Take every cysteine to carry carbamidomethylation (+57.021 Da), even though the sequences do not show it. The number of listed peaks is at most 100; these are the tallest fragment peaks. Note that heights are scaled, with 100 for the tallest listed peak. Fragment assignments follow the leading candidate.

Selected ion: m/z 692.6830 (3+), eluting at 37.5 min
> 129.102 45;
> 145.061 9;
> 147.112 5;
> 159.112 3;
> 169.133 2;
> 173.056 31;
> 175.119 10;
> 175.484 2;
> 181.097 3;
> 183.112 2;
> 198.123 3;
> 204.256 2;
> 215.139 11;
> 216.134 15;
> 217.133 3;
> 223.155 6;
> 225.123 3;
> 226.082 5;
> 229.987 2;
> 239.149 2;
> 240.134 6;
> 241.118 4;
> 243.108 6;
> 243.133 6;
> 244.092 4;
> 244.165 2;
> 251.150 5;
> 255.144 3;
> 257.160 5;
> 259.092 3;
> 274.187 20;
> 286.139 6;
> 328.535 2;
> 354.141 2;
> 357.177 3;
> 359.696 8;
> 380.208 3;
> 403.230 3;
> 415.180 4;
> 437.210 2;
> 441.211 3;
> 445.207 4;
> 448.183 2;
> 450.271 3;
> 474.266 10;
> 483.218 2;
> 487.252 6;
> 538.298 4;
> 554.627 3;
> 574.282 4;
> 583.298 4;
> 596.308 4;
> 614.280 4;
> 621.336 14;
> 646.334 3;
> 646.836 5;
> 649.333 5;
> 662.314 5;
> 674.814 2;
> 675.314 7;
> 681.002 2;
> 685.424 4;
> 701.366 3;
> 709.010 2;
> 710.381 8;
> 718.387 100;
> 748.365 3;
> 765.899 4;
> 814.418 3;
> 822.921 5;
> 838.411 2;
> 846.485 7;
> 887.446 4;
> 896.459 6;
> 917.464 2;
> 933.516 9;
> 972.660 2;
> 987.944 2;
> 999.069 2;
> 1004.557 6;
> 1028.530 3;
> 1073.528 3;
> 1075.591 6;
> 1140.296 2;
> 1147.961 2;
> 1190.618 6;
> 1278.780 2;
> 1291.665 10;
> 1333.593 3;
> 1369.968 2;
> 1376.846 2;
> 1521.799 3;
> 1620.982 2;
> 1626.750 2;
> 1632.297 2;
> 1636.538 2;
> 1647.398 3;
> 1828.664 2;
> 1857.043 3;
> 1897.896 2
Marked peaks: 145.06 is a1, 173.06 is b1, 175.12 is y1, 198.12 is int. SK-H2O, 215.14 is int. IE-CO, 216.13 is int. SK, 225.12 is int. IE-H2O, 226.08 is int. EN-H2O, 243.11 is int. NQ, 243.13 is int. IE, 244.09 is int. EN, 257.16 is y2-NH3, 274.19 is y2, 286.14 is b2, 357.18 is int. IEN, 359.70 is y6++, 403.23 is y3, 415.18 is b3, 445.21 is int. PFAE, 474.27 is y4, 538.30 is y10++, 554.63 is y15+++, 621.34 is y5, 646.33 is y12++, 646.84 is y12++ 13C, 701.37 is y6-NH3, 710.38 is y13++, 718.39 is y6, 765.90 is y14-NH3++, 822.92 is y15-NH3++, 846.49 is y7, 887.45 is y16-NH3++, 933.52 is y8, 1004.56 is y9, 1075.59 is y10, 1190.62 is y11, 1291.67 is y12
Peptide call: (+43.01)-EIENQKTDAASKPFAEVR
Reliability: 99%
PTMs: carbamylation on the N-terminus | Mass error: -0.6 ppm | Matched intensity: 61% | Precursor neutral mass: 2075.027 Da | Order taken from the database: N4-Q5

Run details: organism=Homo sapiens. Conditions of this sample: clinical group: histologically normal; time: fetal; material: ovary; extract: basic reversed-phase peptide fractionation; method: basic reversed-phase fractionation, LTQ Orbitrap Elite; fraction: 19. Peptides were produced with trypsin as the protease. Tandem mass spectra were obtained by HCD.